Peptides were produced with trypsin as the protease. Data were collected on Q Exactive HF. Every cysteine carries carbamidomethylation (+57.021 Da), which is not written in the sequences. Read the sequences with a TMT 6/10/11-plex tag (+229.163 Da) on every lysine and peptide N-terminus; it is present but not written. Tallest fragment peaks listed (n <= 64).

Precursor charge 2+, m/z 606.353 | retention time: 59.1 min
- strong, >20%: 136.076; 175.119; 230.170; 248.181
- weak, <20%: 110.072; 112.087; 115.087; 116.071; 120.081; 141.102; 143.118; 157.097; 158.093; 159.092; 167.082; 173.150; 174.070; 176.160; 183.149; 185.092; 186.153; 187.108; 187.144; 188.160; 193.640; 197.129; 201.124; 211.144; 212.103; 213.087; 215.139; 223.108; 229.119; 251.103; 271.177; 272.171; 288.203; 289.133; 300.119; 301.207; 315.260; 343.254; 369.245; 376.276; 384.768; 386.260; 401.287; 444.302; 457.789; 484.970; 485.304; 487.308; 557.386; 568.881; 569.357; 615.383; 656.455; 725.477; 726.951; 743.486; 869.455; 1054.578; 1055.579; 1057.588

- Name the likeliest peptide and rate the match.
  - ITIVSYMR: near certain, 99%

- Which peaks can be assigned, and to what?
  * 230.17 = cleaved tag
* 175.12 = y(1)
* 136.08 = Imm-Y
* 158.09 = y(1)-NH3
* 343.25 = b(1)
* 557.39 = b(3)
* 315.26 = a(1)
* 444.30 = b(2)
* 112.09 = Imm-R-NH3
* 743.49 = b(5)
* 656.46 = b(4)
* 289.13 = y(2)-NH3
* 869.46 = y(7)
* 725.48 = b(5)-H2O

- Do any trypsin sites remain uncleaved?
  None were missed.

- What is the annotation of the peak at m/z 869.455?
  Identity of m/z 869.455: y(7) - the last 7 residues (TIVSYMR), charge 1+.